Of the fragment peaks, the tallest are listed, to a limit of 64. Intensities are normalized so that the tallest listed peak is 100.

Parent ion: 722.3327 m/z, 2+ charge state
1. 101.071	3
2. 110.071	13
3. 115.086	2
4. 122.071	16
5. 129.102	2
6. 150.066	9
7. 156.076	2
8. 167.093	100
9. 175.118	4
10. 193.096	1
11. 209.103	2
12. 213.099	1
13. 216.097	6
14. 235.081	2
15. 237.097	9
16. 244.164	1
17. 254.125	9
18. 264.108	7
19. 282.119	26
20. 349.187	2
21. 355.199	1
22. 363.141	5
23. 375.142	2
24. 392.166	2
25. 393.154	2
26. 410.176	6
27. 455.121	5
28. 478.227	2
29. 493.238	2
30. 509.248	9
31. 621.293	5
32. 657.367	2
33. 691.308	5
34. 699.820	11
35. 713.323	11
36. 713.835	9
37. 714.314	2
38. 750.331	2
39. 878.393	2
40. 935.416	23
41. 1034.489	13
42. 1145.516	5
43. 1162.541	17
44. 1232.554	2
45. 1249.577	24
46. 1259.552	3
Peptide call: [+57.0215]-HSQVGQEQSSGSR (tentative, 55%); else H[+57.0215]SQVGQEQSSGSR (speculative, 35%)
Positional isomers that this scan does not fully resolve.
From protein: Filaggrin (FLG, P20930)
Annotated peaks, taking the likeliest candidate:
101.071	immonium Q
110.071	immonium H
167.093	a1
175.118	y1
216.097	internal-SQ
254.125	a2
264.108	b2-H2O
282.119	b2
392.166	b3-H2O
393.154	b3-NH3
410.176	b3
493.238	y5
509.248	b4
621.293	y6
713.323	prec-H2O++
750.331	y7
878.393	y8
935.416	y9
1034.489	y10
1145.516	y11-NH3
1162.541	y11
1232.554	y12-NH3
1249.577	y12

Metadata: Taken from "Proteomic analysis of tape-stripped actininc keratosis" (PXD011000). Sampled organism(s): Homo sapiens. Experimental condition: material: skin stratum corneum (tape strip); clinical group: actinic keratosis lesion. Digestion enzyme: trypsin. MS2 spectra: HCD, acquired on Q Exactive.